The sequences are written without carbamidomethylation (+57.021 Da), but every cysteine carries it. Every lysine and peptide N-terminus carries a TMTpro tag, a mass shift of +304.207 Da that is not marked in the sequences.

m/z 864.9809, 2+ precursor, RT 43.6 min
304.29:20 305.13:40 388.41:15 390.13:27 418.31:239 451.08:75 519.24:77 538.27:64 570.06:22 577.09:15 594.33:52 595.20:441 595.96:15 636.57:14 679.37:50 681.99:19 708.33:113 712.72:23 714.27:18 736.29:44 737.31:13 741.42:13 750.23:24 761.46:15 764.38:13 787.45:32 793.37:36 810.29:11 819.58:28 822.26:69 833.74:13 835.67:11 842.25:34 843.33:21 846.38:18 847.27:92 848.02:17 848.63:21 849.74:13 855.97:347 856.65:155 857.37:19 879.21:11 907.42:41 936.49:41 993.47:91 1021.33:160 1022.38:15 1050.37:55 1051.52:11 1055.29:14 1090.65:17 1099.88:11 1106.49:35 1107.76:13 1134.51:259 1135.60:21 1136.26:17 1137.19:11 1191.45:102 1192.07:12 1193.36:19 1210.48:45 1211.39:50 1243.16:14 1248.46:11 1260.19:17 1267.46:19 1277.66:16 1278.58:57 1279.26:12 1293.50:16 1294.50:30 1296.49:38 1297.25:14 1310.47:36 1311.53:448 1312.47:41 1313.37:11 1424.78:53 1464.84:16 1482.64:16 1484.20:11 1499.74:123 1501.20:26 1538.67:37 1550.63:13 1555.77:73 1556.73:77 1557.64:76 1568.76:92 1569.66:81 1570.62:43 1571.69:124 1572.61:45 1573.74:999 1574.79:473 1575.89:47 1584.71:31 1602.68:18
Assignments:
451.08 → y1+ +K
538.27 → y2+ +S
595.20 → y3+ +G
708.33 → y4+ +I
822.26 → y5+ +N
936.49 → y6+ +N
993.47 → y7+ +G
1050.37 → y8+ +G
1210.48 → y9+ +C
1311.53 → y10+ +T
418.31 → b1+ +I
519.24 → b2+ +T
679.37 → b3+ +C
736.29 → b4+ +G
793.37 → b5+ +G
907.42 → b6+ +N
1021.33 → b7+ +N
1134.51 → b8+ +I
1191.45 → b9+ +G
1278.58 → b10+ +S
1294.50 → y10-NH3+
390.13 → a1+
1106.49 → a8+
855.97 → parent-H2O++
856.65 → parent-NH3++
737.31 → b4+ isotope
1022.38 → b7+ isotope
1051.52 → y8+ isotope
1135.60 → b8+ isotope
1312.47 → y10+ isotope
Match: ITCGGNNIGSK
Est. probability: 99%
PTMs: only the fixed ones; Elemental formula: C60[13C]14H127N17[15N]4O23S; Monoisotopic mass: 1727.9485 Da; Error: -0.8 ppm; Matched intensity: 48%; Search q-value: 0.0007; Measured neutral mass: 1727.947 Da

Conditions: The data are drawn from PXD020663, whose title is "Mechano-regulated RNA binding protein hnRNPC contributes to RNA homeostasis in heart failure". The sample is from Homo sapiens. Proteins were subjected to digestion with trypsin. Acquisition details: instrument Orbitrap Fusion Lumos, fragmentation CID. MS2 resolution: low (0.5 m/z tolerance).